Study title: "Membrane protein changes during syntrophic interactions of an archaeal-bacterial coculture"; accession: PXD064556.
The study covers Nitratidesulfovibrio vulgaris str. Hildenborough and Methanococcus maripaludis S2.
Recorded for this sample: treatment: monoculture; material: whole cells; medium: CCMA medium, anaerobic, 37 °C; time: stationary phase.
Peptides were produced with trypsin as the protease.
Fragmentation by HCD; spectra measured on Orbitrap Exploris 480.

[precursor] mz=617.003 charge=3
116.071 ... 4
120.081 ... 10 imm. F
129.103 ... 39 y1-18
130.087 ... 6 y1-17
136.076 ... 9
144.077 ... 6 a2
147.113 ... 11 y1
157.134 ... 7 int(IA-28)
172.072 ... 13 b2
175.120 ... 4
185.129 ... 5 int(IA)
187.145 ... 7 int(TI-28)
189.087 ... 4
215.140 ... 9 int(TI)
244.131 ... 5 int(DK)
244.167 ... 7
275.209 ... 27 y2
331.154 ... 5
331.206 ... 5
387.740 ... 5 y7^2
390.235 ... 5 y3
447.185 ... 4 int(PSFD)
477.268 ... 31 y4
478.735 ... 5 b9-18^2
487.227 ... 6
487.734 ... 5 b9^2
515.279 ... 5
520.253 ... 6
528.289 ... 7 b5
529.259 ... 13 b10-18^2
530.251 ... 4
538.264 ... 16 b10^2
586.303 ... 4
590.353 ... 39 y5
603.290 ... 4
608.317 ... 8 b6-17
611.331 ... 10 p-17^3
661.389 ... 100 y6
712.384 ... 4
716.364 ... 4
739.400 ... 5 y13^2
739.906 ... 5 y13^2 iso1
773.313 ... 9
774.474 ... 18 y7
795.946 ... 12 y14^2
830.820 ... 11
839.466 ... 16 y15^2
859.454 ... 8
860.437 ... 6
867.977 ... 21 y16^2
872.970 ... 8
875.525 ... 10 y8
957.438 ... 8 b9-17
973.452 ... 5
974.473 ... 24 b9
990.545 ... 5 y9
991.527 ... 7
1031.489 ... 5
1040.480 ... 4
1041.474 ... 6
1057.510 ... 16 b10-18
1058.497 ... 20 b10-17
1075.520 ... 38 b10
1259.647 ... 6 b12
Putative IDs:
1. NGSIRPSFDTIAISDKK: high
PTMs: none; Elemental formula: C80H133N23O27; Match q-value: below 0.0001; Measured neutral mass: 1847.987 Da; Residues the ladder does not order: P6-F8